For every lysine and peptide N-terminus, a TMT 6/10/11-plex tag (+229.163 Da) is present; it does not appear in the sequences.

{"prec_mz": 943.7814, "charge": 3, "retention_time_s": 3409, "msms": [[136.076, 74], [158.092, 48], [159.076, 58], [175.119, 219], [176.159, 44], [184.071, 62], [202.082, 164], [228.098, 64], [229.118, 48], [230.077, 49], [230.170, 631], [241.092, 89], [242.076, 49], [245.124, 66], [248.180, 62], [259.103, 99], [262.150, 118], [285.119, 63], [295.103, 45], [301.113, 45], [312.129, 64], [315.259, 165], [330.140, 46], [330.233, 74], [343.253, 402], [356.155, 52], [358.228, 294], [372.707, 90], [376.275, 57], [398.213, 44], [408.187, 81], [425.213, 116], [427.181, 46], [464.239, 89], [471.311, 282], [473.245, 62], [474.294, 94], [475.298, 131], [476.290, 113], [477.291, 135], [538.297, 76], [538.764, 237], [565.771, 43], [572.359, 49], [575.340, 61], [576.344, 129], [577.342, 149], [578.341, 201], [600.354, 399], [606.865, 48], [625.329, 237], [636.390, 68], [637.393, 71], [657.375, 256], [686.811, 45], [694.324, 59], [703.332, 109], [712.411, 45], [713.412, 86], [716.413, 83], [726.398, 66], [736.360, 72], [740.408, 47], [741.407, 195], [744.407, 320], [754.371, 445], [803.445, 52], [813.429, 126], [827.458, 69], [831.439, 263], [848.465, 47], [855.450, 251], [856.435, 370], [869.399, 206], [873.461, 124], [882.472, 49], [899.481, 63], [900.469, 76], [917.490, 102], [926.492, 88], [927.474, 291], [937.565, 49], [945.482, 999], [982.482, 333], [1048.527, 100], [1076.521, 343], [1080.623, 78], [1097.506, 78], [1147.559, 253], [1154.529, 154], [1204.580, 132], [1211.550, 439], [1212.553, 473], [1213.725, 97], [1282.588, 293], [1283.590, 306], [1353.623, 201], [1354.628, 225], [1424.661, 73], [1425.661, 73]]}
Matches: {"QLEGSSNMAGNSAAAGGDIDESLYSR": "good"}
Mods: only the fixed ones; Formula: C112[13C]4H186N33[15N]O46S; Mass error: +4.9 ppm; Bond coverage: 24 of 25; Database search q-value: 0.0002; Source protein: E1 ubiquitin-activating enzyme (Uba1, Q8T0L3); Protein positions: 177-202; Species: Drosophila melanogaster; Order not shown by the fragments: N11-S12
Identified fragments:
* 945.482 = b7
* 230.170 = whole tag
* 1212.553 = y11 isotope
* 754.371 = y6
* 1211.550 = y11
* 600.354 = b3
* 1076.521 = b8
* 982.482 = y8
* 744.407 = b5
* 1283.590 = y12 isotope
* 358.228 = b1
* 1282.588 = y12
* 927.474 = b7-H2O
* 471.311 = b2
* 831.439 = b6
* 657.375 = b4
* 1147.559 = b9
* 625.329 = y5
* 1354.628 = y13 isotope
* 175.119 = y1
* 869.399 = y7
* 1353.623 = y13
* 202.082 = internal SN
* 1154.529 = y10
* 1204.580 = b10
* 813.429 = b6-H2O
* 262.150 = y2
* 425.213 = y3
* 917.490 = a7
* 1048.527 = a8
* 259.103 = internal GNS
* 241.092 = internal GNS-H2O
* 716.413 = a5
* 408.187 = y3-NH3
* 1097.506 = y9
* 538.297 = y4
* 330.233 = a1
* 136.076 = immonium Y
* 1425.661 = y14 isotope
* 1424.661 = y14
* 736.360 = y6-H2O
* 245.124 = y2-NH3
* 726.398 = b5-H2O
* 184.071 = internal SN-H2O
* 159.076 = internal SA
* 803.445 = a6
* 230.077 = internal GGD
* 572.359 = a3
* 229.118 = internal DI
* 158.092 = y1-NH3
* 330.140 = internal AGNS
* 301.113 = internal AGGD

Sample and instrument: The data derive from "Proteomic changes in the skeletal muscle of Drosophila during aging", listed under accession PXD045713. Organism(s): Drosophila melanogaster. The sample: run type: fraction series; strain: w1118; material: thorax (skeletal muscle), male; mixed conditions: age 1 week and 8 weeks; fraction: 1. Enzyme used for proteolysis: trypsin. Mass spectrometer: Orbitrap Fusion. Fragmentation method: HCD.